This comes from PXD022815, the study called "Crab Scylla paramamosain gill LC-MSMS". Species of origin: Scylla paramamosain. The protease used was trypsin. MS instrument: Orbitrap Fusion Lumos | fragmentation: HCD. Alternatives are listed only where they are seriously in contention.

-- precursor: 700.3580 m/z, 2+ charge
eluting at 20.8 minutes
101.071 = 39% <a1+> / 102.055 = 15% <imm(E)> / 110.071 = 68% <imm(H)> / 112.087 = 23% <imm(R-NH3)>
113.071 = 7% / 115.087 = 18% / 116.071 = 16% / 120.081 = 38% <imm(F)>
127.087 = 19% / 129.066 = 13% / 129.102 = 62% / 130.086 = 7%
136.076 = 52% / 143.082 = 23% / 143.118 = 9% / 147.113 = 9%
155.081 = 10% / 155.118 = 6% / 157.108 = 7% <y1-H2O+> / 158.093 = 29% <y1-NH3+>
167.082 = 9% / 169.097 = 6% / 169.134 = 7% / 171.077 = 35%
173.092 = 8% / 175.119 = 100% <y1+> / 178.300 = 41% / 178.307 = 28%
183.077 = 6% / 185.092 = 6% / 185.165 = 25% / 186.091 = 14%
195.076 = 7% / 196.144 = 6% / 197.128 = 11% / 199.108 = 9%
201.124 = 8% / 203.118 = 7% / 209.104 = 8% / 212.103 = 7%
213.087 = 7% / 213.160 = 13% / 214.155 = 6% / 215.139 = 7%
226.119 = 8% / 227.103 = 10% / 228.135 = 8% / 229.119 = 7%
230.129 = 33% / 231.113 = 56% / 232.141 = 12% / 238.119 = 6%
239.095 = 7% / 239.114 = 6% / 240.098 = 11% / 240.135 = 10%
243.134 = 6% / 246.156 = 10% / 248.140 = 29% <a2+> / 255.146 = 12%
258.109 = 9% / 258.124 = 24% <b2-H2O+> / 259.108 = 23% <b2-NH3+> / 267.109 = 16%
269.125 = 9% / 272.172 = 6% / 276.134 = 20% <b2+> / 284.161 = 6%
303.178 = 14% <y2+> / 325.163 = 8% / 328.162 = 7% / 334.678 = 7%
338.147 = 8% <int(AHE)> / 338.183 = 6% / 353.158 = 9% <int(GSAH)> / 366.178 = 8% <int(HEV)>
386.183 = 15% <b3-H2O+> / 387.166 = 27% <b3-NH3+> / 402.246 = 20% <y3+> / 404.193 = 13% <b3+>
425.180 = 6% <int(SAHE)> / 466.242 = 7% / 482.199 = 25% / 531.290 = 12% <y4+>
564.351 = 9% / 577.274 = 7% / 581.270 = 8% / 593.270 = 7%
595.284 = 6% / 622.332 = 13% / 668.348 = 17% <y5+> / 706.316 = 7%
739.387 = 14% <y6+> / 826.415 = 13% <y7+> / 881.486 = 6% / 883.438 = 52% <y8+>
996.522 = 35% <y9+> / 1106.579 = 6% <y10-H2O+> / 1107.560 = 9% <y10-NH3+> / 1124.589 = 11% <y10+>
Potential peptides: {"QFQLGSAHEVQR": "confident"}
Mods: none; Calculated monoisotopic mass: 1398.7004 Da; Matched intensity: 44%; Bonds covered: 10 of 11; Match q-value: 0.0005; Protein's organism: Scylla paramamosain; Precursor neutral mass: 1398.701 Da; Residues whose order the peaks leave open: Q1-F2